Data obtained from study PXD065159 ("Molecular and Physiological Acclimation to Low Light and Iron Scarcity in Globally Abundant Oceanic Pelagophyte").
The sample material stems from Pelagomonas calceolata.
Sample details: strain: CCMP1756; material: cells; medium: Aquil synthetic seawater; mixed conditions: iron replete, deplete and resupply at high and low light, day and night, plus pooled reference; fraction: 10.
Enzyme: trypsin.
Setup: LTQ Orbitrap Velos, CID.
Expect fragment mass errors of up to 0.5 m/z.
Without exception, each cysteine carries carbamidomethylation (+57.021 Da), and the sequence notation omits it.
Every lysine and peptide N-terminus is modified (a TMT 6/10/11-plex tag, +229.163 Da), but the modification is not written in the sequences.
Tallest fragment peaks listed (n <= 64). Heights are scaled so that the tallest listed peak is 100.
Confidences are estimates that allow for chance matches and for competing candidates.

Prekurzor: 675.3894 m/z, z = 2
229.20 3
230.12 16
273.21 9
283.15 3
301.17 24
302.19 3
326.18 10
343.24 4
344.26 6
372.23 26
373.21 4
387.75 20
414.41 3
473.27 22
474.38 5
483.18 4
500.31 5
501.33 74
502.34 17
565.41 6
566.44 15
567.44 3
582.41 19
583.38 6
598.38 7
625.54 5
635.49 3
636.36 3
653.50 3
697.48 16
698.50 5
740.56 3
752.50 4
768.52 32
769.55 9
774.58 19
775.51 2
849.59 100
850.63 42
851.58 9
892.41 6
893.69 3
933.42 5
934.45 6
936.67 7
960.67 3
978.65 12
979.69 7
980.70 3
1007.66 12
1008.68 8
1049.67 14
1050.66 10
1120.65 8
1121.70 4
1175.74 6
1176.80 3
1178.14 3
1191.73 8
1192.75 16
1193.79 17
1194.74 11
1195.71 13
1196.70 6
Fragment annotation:
mz,ion
343.24,y3 +PAR
414.41,y4 +A
582.41,y6 +PA
653.50,y7 +A
752.50,y8 +V
849.59,y9 +P
978.65,y10 +E
1049.67,y11 +A
301.17,b1 +A
372.23,b2 +A
501.33,b3 +E
598.38,b4 +P
697.48,b5 +V
768.52,b6 +A
936.67,b8 +PA
1007.66,b9 +A
1175.74,b11 +PA
229.20,y2-NH3
326.18,y3-NH3
565.41,y6-NH3
635.49,y7-H2O
960.67,y10-H2O
273.21,a1
344.26,a2
473.27,a3
740.56,a6
373.21,b2 isotope
502.34,b3 isotope
583.38,y6 isotope
698.50,b5 isotope
769.55,b6 isotope
850.63,y9 isotope
1008.68,b9 isotope
1050.66,y11 isotope
1176.80,b11 isotope
First choice: AAEPVAPAAPAR, 99%
Elemental formula: C57[13C]4H101N16[15N]O17; Mass error: -1.7 ppm; Bonds covered: 9 of 11; From protein: Uncharacterized protein (PECAL_2P02390, A0A8J2WVF9); Position in protein: 185-196; Observed mass: 1348.764 Da; Order not shown by the fragments: P7-A8, P10-A11